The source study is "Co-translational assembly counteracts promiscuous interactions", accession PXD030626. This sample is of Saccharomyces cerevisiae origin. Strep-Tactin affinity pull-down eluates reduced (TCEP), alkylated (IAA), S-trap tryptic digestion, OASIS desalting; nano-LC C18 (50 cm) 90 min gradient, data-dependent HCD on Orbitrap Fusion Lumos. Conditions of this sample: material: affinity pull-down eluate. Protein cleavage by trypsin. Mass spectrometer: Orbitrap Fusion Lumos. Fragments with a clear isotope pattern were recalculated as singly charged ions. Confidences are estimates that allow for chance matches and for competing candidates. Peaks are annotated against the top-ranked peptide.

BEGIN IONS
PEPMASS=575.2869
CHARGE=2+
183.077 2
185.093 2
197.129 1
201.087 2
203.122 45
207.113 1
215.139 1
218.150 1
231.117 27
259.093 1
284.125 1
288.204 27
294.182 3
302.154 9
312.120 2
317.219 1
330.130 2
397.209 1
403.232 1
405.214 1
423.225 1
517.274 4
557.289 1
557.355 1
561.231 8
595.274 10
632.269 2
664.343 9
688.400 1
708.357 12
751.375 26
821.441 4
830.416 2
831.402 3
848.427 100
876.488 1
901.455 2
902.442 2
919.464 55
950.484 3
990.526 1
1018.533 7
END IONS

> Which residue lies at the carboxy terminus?
Arginine, written R.

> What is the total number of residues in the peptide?
Residues: 10.

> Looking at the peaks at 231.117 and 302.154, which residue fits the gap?
They sit 71.037 apart, and that matches alanine (A) (residue mass 71.037).

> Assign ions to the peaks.
| m/z | ion |
|---|---|
| 185.093 | int PS |
| 203.122 | a2 |
| 231.117 | b2 |
| 288.204 | y2 |
| 302.154 | b3 |
| 403.232 | y3 |
| 517.274 | y4 |
| 561.231 | int PSFND |
| 664.343 | y5 |
| 751.375 | y6 |
| 830.416 | y7-18 |
| 831.402 | y7-17 |
| 848.427 | y7 |
| 901.455 | y8-18 |
| 902.442 | y8-17 |
| 919.464 | y8 |
| 1018.533 | y9 |

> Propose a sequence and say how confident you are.
MVAPSFNDIR, 0.99

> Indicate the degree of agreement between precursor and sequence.
-4.9 ppm, based on a calculated m/z of 575.2897.